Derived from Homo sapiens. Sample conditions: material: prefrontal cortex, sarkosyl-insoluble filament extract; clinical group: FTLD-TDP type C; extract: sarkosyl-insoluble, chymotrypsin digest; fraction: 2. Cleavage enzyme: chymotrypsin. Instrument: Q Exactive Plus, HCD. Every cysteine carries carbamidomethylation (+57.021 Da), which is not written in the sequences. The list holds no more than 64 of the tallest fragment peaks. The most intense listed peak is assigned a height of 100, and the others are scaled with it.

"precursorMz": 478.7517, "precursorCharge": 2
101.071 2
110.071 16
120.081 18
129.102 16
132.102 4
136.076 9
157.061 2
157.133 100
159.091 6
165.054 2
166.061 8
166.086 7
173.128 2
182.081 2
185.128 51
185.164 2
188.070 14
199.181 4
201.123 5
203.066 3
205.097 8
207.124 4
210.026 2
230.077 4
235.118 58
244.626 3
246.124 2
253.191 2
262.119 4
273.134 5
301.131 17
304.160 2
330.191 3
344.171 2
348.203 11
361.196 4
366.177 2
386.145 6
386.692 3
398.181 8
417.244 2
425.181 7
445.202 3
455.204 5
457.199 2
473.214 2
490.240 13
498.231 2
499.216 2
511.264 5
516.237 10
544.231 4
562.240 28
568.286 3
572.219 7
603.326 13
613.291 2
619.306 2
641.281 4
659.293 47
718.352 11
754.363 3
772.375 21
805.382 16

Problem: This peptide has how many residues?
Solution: Number of residues: 8.

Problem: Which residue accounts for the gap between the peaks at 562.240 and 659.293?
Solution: The observed gap, 97.053, agrees with the residue mass of proline (P), 97.053.

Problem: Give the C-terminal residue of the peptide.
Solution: W (tryptophan).

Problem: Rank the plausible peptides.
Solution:
1. AIIPHYGW (prob. 0.99)

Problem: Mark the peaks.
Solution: 110.071 [imm(H)] | 136.076 [imm(Y)] | 157.133 [a2] | 159.091 [imm(W)] | 185.128 [b2] | 205.097 [y1] | 207.124 [int. PH-CO] | 235.118 [int. PH] | 262.119 [y2] | 273.134 [int. HY-CO] | 301.131 [int. HY] | 348.203 [int. IPH] | 386.692 [y6^2] | 398.181 [int. PHY] | 425.181 [y3] | 455.204 [int. PHYG] | 511.264 [int. IPHY] | 544.231 [y4-H2O] | 562.240 [y4] | 659.293 [y5] | 772.375 [y6]